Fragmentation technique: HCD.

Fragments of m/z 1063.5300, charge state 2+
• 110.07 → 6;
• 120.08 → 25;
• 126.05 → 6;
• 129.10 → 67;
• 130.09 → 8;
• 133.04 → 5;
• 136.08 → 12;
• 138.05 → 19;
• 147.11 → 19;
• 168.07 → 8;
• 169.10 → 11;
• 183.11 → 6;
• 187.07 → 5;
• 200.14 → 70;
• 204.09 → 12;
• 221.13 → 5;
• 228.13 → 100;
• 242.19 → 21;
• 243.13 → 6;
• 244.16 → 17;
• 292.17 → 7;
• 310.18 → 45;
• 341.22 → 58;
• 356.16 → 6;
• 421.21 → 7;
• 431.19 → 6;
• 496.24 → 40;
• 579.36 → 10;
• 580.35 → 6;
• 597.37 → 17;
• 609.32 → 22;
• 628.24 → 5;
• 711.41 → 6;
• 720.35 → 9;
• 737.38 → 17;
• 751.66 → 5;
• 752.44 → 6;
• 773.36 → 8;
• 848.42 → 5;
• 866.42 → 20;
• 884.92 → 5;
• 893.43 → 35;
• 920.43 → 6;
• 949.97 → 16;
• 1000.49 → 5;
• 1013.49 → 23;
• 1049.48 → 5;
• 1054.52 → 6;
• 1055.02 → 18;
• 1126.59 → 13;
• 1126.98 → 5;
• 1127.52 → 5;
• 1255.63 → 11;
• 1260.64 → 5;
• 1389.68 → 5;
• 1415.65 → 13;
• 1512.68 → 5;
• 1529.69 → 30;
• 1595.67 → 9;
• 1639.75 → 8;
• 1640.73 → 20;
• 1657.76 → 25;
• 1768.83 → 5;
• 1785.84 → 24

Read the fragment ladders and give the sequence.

Precursor (2+) at m/z 1063.5300: neutral mass 2125.045 Da.

From the C-terminus, the y series, with water plus one proton (19.018) as its origin:
y1 147.11: +128.09 = K
y2 310.18: +163.07 = Y
y(n) 496.24: +186.06 = a gap (could be W, or A + D, or E + G, in either order)
y(n) 609.32: +113.08 = L/I
y(n) 737.38: +128.06 = Q
y(n) 866.42: +129.04 = E
y(n) 1013.49: +147.07 = F
y(n) 1255.63: +242.14 = a gap (could be E + L/I, or K + N, in either order)
y(n) 1415.65: +160.02 = C(+57.02)
y(n) 1529.69: +114.04 = N
y(n) 1657.76: +128.07 = Q
y(n) 1785.84: +128.08 = K
Gap from the last y ion to MH+: 340.21 = a gap that this step does not resolve

Stepping through the b ions from the N-terminus, beginning from a proton (1.007):
b2 228.13: +227.12 = a gap (could be A + R, or L/I + N, or Q + V, in either order)
b3 341.22: +113.09 = L/I
b5 597.37: +256.15 = a gap (could be K + Q, in either order)
b6 711.41: +114.04 = N
b8 1000.49: +289.08 = a gap (could be C(+57.02) + E, in either order)
b10 1260.64: +260.15 = a gap (could be F + L/I, in either order)
b11 1389.68: +129.04 = E

Across the two ladders, b 1000.49 to the complement of y 1255.63: 129.06 = E
Across the two ladders, b 1000.49 to the complement of y 1013.49: 113.08 = L/I

Partial sequence: [gap 227.12]LKQNC[Carbamidomethyl]ELFEQL[gap 186.06]YK. L = Leu or Ile.

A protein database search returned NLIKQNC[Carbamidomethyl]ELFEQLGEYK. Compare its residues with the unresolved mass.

Gap 227.12 -> NL (227.127)
Gap 186.06 -> GE (186.064)
Calculated mass 2125.051 Da; observed 2125.045 Da.

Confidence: secure, 99%
Assigned peaks:
147.11  y1
310.18  y2
496.24  y4
609.32  y5
737.38  y6
866.42  y7
1013.49  y8
1255.63  y10
1415.65  y11
1529.69  y12
1657.76  y13
1785.84  y14
893.43  y14²⁺
949.97  y15²⁺
228.13  b2
341.22  b3
597.37  b5
711.41  b6
1000.49  b8
1260.64  b10
1389.68  b11
129.10  y1-H2O
130.09  y1-NH3
292.17  y2-H2O
421.21  y3-H2O
720.35  y6-NH3
848.42  y7-H2O
1512.68  y12-NH3
1639.75  y13-H2O
1640.73  y13-NH3
1768.83  y14-NH3
884.92  y14-NH3²⁺
579.36  b5-H2O
580.35  b5-NH3
200.14  a2
1054.52  precursor-H2O²⁺
1055.02  precursor-NH3²⁺
187.07  int GE
242.19  int IK
243.13  int EL
120.08  imm. F
133.04  imm. C(cam)
136.08  imm. Y